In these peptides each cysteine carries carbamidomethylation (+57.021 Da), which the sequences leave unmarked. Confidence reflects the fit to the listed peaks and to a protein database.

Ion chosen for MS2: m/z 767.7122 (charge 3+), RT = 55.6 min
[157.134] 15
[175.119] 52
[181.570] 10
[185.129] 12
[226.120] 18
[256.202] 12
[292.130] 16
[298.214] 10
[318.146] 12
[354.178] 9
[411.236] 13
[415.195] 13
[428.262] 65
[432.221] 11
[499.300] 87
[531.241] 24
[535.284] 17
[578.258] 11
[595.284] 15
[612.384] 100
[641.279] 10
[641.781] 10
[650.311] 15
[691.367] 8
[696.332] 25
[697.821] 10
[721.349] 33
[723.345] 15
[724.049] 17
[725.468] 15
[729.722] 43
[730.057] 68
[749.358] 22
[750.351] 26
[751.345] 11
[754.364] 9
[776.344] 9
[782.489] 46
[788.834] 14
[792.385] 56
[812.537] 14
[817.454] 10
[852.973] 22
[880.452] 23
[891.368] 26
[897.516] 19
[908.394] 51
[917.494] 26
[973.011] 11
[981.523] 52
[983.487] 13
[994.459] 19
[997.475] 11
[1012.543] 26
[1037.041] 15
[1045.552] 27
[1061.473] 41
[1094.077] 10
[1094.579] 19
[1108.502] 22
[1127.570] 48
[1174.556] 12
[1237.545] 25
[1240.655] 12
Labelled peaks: 612.384 (y6); 499.300 (y5); 428.262 (y4); 175.119 (y1); 1127.570 (y11); 782.489 (y8); 1061.473 (b8); 1012.543 (y10); 891.368 (b7); 531.241 (b8++); 897.516 (y9); 226.120 (int(APG)); 157.134 (int(IA-CO)); 725.468 (y7); 788.834 (b13++); 983.487 (y18-H2O++); 411.236 (y4-NH3); 1240.655 (y12); 1174.556 (b9); 318.146 (b2); 185.129 (int(IA)); 997.475 (b8-CH4SO); 298.214 (int(LIA)); 776.344 (b6)
Top candidate: M[Oxidation]K[Acetyl]HGTYDK[Acetyl]LDDDGLIAPGVR
Est. probability: 85%
Modified residues: oxidation on M1, acetylation on K2 and acetylation on K8; Chemical formula: C99H157N27O34S; Calculated monoisotopic mass: 2300.1107 Da; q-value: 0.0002; From protein: DNA-directed RNA polymerase II subunit RPB2 (RPB2, P08518); Residues: 885-904; Taxon: Saccharomyces cerevisiae; Precursor neutral mass: 2300.115 Da; Stretches of unproven order: M1-K2, H3-Y6, P17-V19

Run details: Sample from Saccharomyces cerevisiae. The protease used was trypsin. The measurements used Orbitrap Eclipse as the mass spectrometer and HCD for fragmentation.